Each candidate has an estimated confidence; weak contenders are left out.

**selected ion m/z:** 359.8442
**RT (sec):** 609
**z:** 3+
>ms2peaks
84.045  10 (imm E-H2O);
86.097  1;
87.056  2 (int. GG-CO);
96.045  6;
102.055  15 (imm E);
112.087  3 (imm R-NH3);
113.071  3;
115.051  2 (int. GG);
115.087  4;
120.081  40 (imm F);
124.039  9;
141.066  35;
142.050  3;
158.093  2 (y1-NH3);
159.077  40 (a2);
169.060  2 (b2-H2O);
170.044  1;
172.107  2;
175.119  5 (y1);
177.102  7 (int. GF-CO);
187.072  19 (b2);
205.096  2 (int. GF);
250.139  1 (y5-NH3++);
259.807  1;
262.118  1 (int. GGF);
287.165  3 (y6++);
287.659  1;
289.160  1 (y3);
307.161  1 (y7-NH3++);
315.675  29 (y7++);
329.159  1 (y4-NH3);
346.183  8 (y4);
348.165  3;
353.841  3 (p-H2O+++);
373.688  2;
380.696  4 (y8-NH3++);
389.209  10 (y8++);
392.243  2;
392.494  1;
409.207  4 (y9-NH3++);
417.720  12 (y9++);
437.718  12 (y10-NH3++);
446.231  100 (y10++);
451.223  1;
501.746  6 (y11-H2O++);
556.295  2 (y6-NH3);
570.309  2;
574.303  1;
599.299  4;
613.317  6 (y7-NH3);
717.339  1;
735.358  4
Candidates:
1. GEGGFGGR[Methyl]GGGR (prob. 99%)
Monoisotopic mass: 1076.5112 Da; Mass error: -0.4 ppm; Explained intensity: 80%; From protein: Nucleolin (NCL, P19338); Organism: Homo sapiens; Measured neutral mass: 1076.511 Da

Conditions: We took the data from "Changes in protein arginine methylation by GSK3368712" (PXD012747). The sample originates from Homo sapiens. The study asks how inhibiting Type I protein arginine methyltransferases with GSK3368712 changes arginine methylation in cancer cell lines. Cells were treated with DMSO, GSK3368712, the PRMT5 inhibitor GSK3203591 or both for 4 days. Methylated peptides were enriched with antibodies against monomethyl, asymmetric dimethyl and symmetric dimethyl arginine. Proteins were subjected to digestion with trypsin. The experiment used HCD for fragmentation.